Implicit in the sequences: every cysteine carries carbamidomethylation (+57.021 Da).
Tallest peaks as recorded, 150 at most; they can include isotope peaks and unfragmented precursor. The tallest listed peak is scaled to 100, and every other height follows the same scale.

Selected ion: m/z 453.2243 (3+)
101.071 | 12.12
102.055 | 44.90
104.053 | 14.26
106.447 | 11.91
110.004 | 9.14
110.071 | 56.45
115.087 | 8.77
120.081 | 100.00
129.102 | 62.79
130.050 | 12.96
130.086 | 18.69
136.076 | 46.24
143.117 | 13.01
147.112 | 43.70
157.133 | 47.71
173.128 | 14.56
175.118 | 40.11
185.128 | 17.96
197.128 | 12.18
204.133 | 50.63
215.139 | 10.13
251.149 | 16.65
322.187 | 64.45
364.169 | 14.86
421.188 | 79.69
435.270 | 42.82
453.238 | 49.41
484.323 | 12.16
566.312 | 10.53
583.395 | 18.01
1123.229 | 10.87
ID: ALHLMEELGCGK (0.99)
Formula: C57H96N16O18S2
Calculated mass: 1356.6530 Da
Precursor error: -1.4 ppm
Share of listed intensity explained: 61%
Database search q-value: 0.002
Observed mass: 1356.651 Da
Stretches of unproven order: A1-L2, E6-L8
Fragment annotation:
102.06  immonium E
104.05  immonium M
110.07  immonium H
129.10  y(1)-H2O
130.09  y(1)-NH3
147.11  y(1)
157.13  a(2)
185.13  b(2)
204.13  y(2)
251.15  int(LH)
322.19  b(3)
364.17  y(3)
421.19  y(4)
435.27  b(4)
566.31  b(5)

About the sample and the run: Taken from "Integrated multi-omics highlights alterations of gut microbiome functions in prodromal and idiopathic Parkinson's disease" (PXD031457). Digested with trypsin. Spectra were acquired on Q Exactive HF.